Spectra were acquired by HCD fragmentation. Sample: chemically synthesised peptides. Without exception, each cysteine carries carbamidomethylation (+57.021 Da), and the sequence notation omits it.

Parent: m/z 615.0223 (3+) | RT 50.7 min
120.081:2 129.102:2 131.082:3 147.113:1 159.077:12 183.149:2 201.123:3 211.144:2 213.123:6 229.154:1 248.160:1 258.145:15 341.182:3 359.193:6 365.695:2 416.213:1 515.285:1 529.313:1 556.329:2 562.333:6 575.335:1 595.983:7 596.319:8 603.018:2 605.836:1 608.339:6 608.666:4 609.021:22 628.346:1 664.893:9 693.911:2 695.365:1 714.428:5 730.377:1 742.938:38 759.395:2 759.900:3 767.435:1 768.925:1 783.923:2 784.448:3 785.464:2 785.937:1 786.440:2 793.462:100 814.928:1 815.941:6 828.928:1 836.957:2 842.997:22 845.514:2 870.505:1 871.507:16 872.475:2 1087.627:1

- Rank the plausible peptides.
  TGVTGVLQELDLQLKTK [near certain, 99%]

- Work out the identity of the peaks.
  129.10 (y1-H2O), 131.08 (a2), 147.11 (y1), 159.08 (b2), 201.12 (internal VT), 248.16 (y2), 258.15 (b3), 341.18 (b4-H2O), 359.19 (b4), 416.21 (b5), 515.29 (b6), 529.31 (y14+++), 562.33 (y15+++), 609.02 (p-H2O+++), 664.89 (y11++), 714.43 (y12++), 742.94 (y13++), 793.46 (y14++), 843.00 (y15++), 845.51 (y7), 871.51 (y16++), 1087.63 (y9)